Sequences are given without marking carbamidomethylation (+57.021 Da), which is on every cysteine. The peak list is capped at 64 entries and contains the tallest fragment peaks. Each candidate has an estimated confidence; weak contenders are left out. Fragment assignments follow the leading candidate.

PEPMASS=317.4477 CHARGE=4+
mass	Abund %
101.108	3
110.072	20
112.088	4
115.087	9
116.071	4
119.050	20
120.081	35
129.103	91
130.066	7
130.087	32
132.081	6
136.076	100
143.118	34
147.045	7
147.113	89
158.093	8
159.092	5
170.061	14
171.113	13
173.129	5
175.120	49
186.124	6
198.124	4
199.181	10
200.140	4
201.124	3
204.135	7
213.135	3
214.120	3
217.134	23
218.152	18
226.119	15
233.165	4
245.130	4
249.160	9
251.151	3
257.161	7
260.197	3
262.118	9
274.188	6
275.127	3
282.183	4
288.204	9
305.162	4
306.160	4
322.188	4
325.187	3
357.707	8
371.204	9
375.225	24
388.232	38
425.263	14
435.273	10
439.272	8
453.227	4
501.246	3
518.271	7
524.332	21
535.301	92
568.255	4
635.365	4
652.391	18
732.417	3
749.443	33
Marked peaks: imm Y (136.076), y1+ (175.120), y6+ (749.443), y6++ (375.225), y4+ (524.332), imm H (110.072), y5+ (652.391), y3+ (425.263), y2+ (288.204), a2+ (249.160), y7++ (439.272), y1-NH3+ (158.093), imm R-NH3 (112.088), y5-NH3+ (635.365), y3++ (213.135), y6-NH3+ (732.417), imm K (101.108), PQV internal (325.187)
What it could be:
1. YLIKPQVHLR - firm
Molecular formula: C60H99N17O13; Calculated mass: 1265.7608 Da; Share of listed intensity explained: 32%; Cleavages seen: 7 of 9; Observed mass: 1265.762 Da; Residues whose order the peaks leave open: Y1-I3

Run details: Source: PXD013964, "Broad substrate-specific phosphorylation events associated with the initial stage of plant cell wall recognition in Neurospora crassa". The sample under study is from Neurospora crassa. Sample details: strain: FGSC 2489; genotype: wild type; medium: Vogel's salts, pre-grown on 2% sucrose; treatment: D-xylose; dose: 2 mM; time: 2 minute. Protease for the digest: trypsin. Instrument of acquisition: Q Exactive.